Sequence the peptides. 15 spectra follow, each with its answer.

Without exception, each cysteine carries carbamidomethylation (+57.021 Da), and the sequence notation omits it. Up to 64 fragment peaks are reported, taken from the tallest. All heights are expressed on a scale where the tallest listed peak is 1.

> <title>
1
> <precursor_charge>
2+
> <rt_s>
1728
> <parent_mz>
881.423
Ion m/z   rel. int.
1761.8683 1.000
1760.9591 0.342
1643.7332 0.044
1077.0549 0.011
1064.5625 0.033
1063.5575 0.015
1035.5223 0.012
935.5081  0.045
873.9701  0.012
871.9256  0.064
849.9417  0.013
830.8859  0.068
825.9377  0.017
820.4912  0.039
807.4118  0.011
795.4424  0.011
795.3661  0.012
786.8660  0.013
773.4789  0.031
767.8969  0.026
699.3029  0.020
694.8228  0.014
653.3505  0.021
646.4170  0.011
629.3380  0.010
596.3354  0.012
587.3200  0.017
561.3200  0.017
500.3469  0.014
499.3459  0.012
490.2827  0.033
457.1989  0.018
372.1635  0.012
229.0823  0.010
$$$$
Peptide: (+42.01)-ADVENQQDSSFPVKR
Assignment confidence: 90%
Modified residues: acetylation on the N-terminus
Bonds covered: 6 of 14
Fragment annotation: 229.0823: b2 | 457.1989: b4 | 499.3459: y4 | 587.3200: y10-H2O(2+) | 646.4170: y5 | 699.3029: b6 | 935.5081: y8 | 1063.5575: y9 | 1761.8683: parent

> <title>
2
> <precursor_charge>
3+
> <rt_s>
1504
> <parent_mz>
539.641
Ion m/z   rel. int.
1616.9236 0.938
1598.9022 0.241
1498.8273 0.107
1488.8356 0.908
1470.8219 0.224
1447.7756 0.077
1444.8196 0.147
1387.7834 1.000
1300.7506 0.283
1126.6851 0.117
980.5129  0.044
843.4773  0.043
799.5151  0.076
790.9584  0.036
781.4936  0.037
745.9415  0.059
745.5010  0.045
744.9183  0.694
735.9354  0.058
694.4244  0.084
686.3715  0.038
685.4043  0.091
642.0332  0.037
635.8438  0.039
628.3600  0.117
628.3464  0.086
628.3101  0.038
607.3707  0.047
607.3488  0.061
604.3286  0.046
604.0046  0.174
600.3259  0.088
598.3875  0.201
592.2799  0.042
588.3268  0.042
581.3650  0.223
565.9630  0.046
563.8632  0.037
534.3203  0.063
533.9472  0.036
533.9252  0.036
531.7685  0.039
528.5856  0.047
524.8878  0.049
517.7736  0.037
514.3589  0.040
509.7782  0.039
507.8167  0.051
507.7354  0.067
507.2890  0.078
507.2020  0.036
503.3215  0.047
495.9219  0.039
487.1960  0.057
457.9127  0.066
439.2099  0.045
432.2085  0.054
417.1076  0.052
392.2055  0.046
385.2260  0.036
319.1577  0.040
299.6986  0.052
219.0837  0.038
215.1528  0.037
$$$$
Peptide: KTSSSISQSLPLGRR
Assignment confidence: 99%
Modified residues: none
Bonds covered: 6 of 14
Fragment annotation: 299.6986: y5(2+) | 581.3650: y5-NH3 | 598.3875: y5 | 607.3707: y11(2+) | 744.9183: y14(2+) | 1126.6851: y10 | 1300.7506: y12 | 1387.7834: y13 | 1470.8219: y14-H2O | 1488.8356: y14 | 1616.9236: parent

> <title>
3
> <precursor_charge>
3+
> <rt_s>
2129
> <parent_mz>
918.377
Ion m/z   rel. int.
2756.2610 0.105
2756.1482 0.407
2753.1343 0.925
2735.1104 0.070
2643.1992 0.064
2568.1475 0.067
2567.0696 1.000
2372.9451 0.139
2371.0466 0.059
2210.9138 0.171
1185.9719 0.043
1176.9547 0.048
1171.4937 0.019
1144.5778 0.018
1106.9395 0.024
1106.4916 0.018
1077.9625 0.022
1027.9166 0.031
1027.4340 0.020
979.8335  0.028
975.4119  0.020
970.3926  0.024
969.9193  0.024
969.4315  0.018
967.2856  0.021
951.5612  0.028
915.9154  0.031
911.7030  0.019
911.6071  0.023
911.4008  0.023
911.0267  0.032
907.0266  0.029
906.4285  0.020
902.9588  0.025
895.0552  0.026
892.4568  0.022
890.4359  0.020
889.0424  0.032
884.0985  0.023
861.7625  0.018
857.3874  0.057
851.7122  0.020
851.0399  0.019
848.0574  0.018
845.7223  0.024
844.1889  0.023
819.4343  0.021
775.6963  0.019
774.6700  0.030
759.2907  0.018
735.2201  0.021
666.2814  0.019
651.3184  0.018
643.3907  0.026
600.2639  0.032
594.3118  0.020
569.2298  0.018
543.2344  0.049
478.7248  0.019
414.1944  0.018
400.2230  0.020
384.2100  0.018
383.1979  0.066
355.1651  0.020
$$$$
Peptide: ADPVCGTDGVTYWCGCPDAACHGAR
Assignment confidence: 90%
Modified residues: only the fixed ones
Bonds covered: 7 of 24
Fragment annotation: 355.1651: internal PDAA | 383.1979: b4 | 543.2344: b5 | 600.2639: y5 | 759.2907: y13(2+) | 857.3874: y8 | 1171.4937: y11 | 1176.9547: y21-H2O(2+) | 1185.9719: y21(2+) | 2210.9138: y20 | 2567.0696: y23 | 2753.1343: parent

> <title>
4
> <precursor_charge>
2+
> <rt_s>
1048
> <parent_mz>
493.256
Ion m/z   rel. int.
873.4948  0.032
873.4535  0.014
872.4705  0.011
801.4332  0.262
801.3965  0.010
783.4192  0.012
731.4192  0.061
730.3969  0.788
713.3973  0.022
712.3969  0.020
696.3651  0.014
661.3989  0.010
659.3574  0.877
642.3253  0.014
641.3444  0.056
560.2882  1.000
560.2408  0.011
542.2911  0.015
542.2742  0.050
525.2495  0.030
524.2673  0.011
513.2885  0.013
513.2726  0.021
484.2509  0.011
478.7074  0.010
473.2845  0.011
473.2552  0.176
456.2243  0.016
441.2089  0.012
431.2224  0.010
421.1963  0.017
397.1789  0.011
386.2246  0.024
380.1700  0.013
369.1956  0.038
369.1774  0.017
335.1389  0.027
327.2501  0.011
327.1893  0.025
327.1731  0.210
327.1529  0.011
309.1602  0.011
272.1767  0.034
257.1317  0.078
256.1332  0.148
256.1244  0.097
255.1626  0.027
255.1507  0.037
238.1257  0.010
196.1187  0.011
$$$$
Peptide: (+42.01)-AAAAVSSNPR
Assignment confidence: 99%
Modified residues: acetylation on the N-terminus
Bonds covered: 8 of 9
Organism: Arabidopsis thaliana
Fragment annotation: 238.1257: b3-H2O | 255.1507: y2-NH3 | 256.1332: b3 | 272.1767: y2 | 309.1602: b4-H2O | 327.1731: b4 | 369.1956: y3-NH3 | 386.2246: y3 | 456.2243: y4-NH3 | 473.2552: y4 | 513.2726: b6 | 542.2742: y5-H2O | 560.2882: y5 | 641.3444: y6-H2O | 642.3253: y6-NH3 | 659.3574: y6 | 730.3969: y7 | 783.4192: y8-H2O | 801.4332: y8 | 872.4705: y9

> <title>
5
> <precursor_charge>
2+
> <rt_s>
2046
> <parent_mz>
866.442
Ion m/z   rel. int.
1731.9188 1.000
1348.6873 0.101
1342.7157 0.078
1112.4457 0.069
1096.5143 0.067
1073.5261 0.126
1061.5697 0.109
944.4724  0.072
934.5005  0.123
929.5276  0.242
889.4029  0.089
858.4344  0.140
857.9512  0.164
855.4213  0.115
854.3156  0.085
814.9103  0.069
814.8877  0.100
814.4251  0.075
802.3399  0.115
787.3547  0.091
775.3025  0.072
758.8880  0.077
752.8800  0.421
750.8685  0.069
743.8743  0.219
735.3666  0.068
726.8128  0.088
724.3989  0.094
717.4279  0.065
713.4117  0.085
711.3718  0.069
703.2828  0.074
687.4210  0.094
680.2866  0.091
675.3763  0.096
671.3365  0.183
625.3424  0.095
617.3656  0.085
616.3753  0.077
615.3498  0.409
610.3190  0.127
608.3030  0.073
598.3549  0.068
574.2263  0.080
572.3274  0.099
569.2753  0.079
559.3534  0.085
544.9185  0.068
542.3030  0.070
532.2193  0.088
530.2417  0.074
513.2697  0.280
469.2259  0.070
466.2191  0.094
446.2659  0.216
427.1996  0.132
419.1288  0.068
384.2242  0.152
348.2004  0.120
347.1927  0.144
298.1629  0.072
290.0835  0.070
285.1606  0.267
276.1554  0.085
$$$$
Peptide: NIGVESAQDTTGLVAEK
Assignment confidence: 99%
Modified residues: none
Bonds covered: 11 of 16
Organism: Arabidopsis thaliana
Fragment annotation: 276.1554: y2 | 285.1606: b3 | 347.1927: y3 | 384.2242: b4 | 446.2659: y4 | 513.2697: b5 | 559.3534: y5 | 598.3549: y6-H2O | 610.3190: y12(2+) | 616.3753: y6 | 671.3365: b7 | 717.4279: y7 | 743.8743: y15-H2O(2+) | 752.8800: y15(2+) | 857.9512: parent-NH3(2+) | 1061.5697: y10 | 1348.6873: y13

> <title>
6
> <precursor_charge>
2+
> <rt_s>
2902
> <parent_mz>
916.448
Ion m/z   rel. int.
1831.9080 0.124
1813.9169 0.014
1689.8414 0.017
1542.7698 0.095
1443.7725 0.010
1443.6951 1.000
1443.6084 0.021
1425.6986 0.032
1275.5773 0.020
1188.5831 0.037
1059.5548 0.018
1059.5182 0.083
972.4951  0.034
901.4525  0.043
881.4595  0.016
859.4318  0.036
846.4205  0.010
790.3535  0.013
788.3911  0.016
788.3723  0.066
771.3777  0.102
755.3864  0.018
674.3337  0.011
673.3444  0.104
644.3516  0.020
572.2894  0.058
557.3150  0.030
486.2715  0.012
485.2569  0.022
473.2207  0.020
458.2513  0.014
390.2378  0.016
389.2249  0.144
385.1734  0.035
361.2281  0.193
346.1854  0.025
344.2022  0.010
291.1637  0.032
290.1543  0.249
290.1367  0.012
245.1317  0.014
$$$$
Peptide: AAFVPASESAIDTSYFR
Assignment confidence: 99%
Modified residues: none
Bonds covered: 13 of 16
Fragment annotation: 290.1543: b3 | 344.2022: internal FVP | 361.2281: a4 | 389.2249: b4 | 485.2569: y3 | 486.2715: b5 | 557.3150: b6 | 572.2894: y4 | 644.3516: b7 | 673.3444: y5 | 755.3864: b8-H2O | 788.3723: y6 | 901.4525: y7 | 972.4951: y8 | 1059.5182: y9 | 1188.5831: y10 | 1275.5773: y11 | 1425.6986: y13-H2O | 1443.6951: y13 | 1542.7698: y14 | 1689.8414: y15 | 1831.9080: parent

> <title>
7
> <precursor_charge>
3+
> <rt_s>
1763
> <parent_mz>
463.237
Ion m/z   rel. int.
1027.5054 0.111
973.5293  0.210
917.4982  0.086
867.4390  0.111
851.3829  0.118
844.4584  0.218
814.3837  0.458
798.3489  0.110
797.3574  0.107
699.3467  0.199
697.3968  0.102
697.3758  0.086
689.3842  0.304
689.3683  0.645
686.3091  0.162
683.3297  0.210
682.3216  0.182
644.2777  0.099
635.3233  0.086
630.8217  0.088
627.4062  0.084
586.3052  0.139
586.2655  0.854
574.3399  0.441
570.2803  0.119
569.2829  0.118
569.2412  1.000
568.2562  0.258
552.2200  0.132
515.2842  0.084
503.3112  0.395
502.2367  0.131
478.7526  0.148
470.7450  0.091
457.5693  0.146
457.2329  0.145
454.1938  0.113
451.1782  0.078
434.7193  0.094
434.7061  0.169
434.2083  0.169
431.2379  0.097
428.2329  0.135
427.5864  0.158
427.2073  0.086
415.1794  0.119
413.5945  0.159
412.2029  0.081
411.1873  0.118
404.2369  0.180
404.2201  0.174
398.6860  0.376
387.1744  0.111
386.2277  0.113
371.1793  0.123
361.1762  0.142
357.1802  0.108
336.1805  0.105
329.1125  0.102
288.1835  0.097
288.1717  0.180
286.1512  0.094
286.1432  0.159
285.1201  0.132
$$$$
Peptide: QARDDIDAVAWK
Assignment confidence: 90%
Modified residues: none
Bonds covered: 6 of 11
Organism: Arabidopsis thaliana
Fragment annotation: 285.1201: b5-NH3(2+) | 286.1432: internal DAV | 336.1805: y6-H2O(2+) | 357.1802: internal DAVA | 398.6860: b7-H2O(2+) | 404.2369: y3 | 428.2329: internal AVAW | 434.2083: b8-H2O(2+) | 434.7061: b8-NH3(2+) | 457.2329: parent-H2O(3+) | 457.5693: parent-NH3(3+) | 503.3112: y4 | 568.2562: b5-H2O | 569.2412: b5-NH3 | 574.3399: y5 | 586.2655: b5 | 586.3052: y10-NH3(2+) | 682.3216: b6-NH3 | 689.3683: y6 | 699.3467: b6 | 797.3574: b7-NH3 | 814.3837: b7 | 917.4982: y8

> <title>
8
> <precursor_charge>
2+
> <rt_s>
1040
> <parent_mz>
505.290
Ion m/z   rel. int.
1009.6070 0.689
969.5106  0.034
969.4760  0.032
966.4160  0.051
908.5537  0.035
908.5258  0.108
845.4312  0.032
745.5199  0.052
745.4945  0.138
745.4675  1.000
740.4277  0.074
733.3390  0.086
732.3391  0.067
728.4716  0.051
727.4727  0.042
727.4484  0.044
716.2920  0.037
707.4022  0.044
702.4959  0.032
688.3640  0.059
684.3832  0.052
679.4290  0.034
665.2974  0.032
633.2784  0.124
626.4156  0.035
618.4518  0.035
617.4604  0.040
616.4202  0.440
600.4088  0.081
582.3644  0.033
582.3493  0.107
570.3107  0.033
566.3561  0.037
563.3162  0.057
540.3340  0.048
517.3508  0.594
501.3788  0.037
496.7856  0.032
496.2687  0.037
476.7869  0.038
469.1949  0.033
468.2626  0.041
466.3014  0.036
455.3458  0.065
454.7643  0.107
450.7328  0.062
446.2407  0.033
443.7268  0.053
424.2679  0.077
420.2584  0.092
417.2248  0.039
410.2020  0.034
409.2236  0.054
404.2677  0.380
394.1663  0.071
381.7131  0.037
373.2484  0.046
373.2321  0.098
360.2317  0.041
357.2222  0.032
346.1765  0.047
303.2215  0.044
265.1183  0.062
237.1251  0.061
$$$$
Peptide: TYEVLTKR
Assignment confidence: 99%
Modified residues: none
Bonds covered: 6 of 7
Fragment annotation: 237.1251: a2 | 265.1183: b2 | 303.2215: y2 | 373.2321: y6(2+) | 394.1663: b3 | 404.2677: y3 | 409.2236: b7-H2O(2+) | 454.7643: y7(2+) | 496.7856: parent-NH3(2+) | 517.3508: y4 | 616.4202: y5 | 727.4484: y6-H2O | 745.4675: y6 | 908.5258: y7

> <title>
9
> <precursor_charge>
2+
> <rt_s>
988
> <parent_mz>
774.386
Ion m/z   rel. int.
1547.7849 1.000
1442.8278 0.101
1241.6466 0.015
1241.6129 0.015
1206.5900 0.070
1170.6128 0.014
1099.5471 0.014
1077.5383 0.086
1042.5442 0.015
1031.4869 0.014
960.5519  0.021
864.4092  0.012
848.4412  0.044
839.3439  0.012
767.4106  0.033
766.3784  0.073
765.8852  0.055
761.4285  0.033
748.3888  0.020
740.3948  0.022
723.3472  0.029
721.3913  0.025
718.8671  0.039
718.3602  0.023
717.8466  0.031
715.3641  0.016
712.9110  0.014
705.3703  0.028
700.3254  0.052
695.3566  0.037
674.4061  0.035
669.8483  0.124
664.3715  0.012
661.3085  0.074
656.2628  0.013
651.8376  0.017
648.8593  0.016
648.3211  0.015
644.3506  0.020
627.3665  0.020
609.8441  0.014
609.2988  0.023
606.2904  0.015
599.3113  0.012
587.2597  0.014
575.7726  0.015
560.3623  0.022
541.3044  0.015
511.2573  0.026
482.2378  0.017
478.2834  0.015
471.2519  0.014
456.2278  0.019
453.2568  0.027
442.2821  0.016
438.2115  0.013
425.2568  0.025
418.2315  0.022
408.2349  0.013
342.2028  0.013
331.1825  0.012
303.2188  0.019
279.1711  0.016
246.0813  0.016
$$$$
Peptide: ILDENDSSNSGIKR
Assignment confidence: 99%
Modified residues: none
Bonds covered: 10 of 13
Fragment annotation: 303.2188: y2 | 342.2028: b3 | 471.2519: b4 | 482.2378: y9(2+) | 560.3623: y5 | 661.3085: y12(2+) | 674.4061: y6 | 700.3254: b6 | 717.8466: y13(2+) | 761.4285: y7 | 765.8852: parent-NH3(2+) | 1077.5383: y10 | 1206.5900: y11 | 1547.7849: parent

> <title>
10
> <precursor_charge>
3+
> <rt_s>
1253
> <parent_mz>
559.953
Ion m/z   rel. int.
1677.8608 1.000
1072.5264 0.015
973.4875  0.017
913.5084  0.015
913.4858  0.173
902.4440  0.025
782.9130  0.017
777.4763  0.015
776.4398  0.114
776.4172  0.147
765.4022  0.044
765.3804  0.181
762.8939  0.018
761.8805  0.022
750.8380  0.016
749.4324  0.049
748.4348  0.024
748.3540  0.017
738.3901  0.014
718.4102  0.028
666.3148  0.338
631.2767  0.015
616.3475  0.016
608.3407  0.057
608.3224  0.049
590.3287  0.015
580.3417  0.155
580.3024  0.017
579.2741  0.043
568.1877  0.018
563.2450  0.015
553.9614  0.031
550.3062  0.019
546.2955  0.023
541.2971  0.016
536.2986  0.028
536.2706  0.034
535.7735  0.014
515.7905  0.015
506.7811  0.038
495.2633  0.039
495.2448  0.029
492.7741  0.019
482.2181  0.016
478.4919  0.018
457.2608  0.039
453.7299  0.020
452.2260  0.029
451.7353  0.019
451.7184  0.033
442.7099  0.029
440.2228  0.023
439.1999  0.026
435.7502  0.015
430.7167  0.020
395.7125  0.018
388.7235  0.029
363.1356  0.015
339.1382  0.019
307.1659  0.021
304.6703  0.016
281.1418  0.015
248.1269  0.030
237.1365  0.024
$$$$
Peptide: RHSNIPAHVSPCFR
Assignment confidence: 99%
Modified residues: only the fixed ones
Bonds covered: 8 of 13
Fragment annotation: 248.1269: b4(2+) | 304.6703: b5(2+) | 442.7099: y7-H2O(2+) | 451.7184: y7(2+) | 482.2181: y3 | 495.2448: b4 | 506.7811: b9(2+) | 535.7735: y9(2+) | 541.2971: b10-H2O(2+) | 550.3062: b10(2+) | 553.9614: parent-H2O(3+) | 579.2741: y4 | 590.3287: b5-H2O | 608.3224: b5 | 666.3148: y5 | 748.3540: y6-NH3 | 765.3804: y6 | 776.4172: b7 | 902.4440: y7 | 913.4858: b8 | 973.4875: y8 | 1677.8608: parent

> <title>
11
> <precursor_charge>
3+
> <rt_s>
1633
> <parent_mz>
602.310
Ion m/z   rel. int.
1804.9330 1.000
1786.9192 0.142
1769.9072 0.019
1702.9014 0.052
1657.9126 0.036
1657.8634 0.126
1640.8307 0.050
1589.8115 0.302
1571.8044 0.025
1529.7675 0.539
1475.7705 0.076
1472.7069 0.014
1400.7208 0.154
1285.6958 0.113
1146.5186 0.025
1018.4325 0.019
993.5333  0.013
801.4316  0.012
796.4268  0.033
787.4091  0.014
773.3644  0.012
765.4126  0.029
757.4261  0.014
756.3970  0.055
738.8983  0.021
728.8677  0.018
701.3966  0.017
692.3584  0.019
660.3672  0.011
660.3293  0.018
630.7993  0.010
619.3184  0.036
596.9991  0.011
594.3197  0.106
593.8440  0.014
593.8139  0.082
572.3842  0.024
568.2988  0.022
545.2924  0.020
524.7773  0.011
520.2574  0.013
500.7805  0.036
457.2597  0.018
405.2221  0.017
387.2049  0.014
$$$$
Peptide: FKEDVWSRPGGGGGISR
Assignment confidence: 90%
Modified residues: none
Bonds covered: 8 of 16
Fragment annotation: 387.2049: b3-H2O | 405.2221: b3 | 457.2597: y10(2+) | 500.7805: y11(2+) | 524.7773: b8(2+) | 593.8139: y12(2+) | 594.3197: y12(2+) isotope | 619.3184: b5 | 692.3584: y14-NH3(2+) | 1285.6958: y13 | 1400.7208: y14 | 1529.7675: y15 | 1640.8307: y16-NH3 | 1657.8634: y16 | 1804.9330: parent

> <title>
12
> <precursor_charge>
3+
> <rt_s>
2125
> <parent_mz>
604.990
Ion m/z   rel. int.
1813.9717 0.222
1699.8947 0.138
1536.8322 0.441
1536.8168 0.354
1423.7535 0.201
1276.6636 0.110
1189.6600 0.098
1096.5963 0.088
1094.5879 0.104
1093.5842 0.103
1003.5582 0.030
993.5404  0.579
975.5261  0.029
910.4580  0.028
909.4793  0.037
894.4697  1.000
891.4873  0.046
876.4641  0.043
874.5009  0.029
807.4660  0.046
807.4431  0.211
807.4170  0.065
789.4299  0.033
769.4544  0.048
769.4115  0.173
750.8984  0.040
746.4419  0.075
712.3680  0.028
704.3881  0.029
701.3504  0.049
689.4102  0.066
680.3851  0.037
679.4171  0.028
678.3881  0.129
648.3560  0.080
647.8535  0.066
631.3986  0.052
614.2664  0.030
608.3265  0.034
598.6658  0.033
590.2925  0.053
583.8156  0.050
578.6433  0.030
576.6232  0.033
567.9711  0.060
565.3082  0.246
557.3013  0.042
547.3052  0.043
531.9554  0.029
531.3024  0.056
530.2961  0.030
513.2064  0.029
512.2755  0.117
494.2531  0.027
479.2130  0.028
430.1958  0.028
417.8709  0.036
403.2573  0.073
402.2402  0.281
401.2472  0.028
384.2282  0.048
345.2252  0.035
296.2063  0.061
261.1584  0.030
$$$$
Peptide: LYIEQYEKDASKIGR
Assignment confidence: 90%
Modified residues: none
Bonds covered: 9 of 14
Fragment annotation: 345.2252: y3 | 583.8156: y10(2+) | 631.3986: y6 | 647.8535: y11(2+) | 648.3560: y11(2+) isotope | 712.3680: y12(2+) | 874.5009: y8 | 1003.5582: y9 | 1276.6636: y11-H2O | 1423.7535: y12 | 1536.8168: y13 | 1699.8947: y14

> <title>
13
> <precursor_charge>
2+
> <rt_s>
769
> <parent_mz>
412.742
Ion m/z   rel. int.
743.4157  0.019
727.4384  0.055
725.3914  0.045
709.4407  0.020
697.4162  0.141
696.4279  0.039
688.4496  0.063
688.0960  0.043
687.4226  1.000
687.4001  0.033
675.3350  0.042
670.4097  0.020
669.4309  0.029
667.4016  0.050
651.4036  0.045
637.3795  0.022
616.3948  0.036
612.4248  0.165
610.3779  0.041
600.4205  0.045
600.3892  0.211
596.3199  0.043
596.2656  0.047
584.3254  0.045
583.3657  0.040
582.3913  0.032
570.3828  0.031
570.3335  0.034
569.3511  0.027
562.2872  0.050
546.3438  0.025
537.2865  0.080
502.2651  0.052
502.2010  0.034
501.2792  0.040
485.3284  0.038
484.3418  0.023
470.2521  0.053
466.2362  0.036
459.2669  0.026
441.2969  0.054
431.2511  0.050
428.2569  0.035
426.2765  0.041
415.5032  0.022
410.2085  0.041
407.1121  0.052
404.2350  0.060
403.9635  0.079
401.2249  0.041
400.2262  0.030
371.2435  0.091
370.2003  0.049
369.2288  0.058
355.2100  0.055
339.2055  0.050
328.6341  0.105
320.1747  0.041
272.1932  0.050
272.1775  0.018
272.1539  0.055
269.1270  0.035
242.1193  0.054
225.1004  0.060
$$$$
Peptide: HSLQALR
Assignment confidence: 90%
Modified residues: none
Bonds covered: 3 of 6
Fragment annotation: 225.1004: b2 | 320.1747: b3-H2O | 400.2262: internal SLQA | 404.2350: parent-NH3(2+) | 426.2765: internal LQAL | 537.2865: b5 | 583.3657: y5-NH3 | 600.3892: y5 | 687.4226: y6

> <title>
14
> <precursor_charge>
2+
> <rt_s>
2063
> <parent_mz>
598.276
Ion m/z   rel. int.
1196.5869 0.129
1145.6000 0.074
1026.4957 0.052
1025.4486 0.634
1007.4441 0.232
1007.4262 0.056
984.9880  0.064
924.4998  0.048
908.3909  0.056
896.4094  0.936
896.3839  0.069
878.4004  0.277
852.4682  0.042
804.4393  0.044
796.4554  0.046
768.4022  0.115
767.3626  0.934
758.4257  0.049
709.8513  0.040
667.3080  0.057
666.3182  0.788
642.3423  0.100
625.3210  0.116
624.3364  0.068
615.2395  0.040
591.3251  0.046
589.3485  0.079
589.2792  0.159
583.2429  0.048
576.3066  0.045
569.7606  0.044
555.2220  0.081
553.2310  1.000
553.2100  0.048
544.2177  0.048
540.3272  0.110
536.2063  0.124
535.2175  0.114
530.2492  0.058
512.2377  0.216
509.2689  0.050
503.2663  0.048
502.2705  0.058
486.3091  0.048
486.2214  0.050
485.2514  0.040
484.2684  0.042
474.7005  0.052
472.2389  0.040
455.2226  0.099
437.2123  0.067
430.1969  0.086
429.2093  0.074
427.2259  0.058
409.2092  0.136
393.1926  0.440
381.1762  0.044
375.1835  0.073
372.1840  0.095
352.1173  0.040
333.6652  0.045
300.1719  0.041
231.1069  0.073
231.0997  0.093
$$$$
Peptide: IGEETYEQAR
Assignment confidence: 90%
Modified residues: none
Bonds covered: 5 of 9
Organism: Arabidopsis thaliana
Fragment annotation: 333.6652: y5(2+) | 375.1835: y6-H2O(2+) | 485.2514: y4-H2O | 486.2214: y4-NH3 | 503.2663: y4 | 512.2377: b5-H2O | 530.2492: b5 | 589.2792: parent-H2O(2+) | 666.3182: y5 | 767.3626: y6 | 878.4004: y7-H2O | 896.4094: y7 | 1007.4441: y8-H2O | 1025.4486: y8

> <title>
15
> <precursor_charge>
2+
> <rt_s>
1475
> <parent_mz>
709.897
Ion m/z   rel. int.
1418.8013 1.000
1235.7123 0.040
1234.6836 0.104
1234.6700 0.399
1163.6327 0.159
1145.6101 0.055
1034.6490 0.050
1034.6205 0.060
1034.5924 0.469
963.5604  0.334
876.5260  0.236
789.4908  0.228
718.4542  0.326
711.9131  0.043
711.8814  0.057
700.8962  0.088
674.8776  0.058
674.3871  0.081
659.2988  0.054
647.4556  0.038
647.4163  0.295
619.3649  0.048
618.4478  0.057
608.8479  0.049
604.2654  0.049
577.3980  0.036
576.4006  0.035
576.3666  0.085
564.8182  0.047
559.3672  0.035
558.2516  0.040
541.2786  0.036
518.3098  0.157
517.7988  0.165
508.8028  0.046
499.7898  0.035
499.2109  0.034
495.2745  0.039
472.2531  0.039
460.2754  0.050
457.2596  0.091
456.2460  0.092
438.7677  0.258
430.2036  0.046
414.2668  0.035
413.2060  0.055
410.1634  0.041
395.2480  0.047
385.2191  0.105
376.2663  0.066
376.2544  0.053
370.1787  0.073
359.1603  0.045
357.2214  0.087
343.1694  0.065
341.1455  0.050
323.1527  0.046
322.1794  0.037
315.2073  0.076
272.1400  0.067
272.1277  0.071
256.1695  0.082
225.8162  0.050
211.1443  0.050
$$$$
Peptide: ALAEASSAAASITKK
Assignment confidence: 99%
Modified residues: none
Bonds covered: 11 of 14
Fragment annotation: 256.1695: b3 | 272.1277: internal AEA | 359.1603: internal AEAS | 376.2544: y3 | 385.2191: b4 | 395.2480: y8(2+) | 438.7677: y9(2+) | 456.2460: b5 | 508.8028: y11-H2O(2+) | 517.7988: y11(2+) | 576.3666: y5 | 608.8479: y13-H2O(2+) | 647.4163: y6 | 674.3871: y14(2+) | 700.8962: parent-H2O(2+) | 718.4542: y7 | 789.4908: y8 | 876.5260: y9 | 963.5604: y10 | 1034.5924: y11 | 1145.6101: y12-H2O | 1163.6327: y12 | 1234.6700: y13 | 1418.8013: parent

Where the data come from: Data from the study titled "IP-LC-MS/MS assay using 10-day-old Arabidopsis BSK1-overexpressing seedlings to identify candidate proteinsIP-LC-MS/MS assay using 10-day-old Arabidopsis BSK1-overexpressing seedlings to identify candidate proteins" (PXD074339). The specimen is from Arabidopsis thaliana. Conditions of this sample: material: seedlings; time: 10 days; extract: anti-GFP immunoprecipitation. Cleaved with trypsin. Instrument: timsTOF Pro, CID.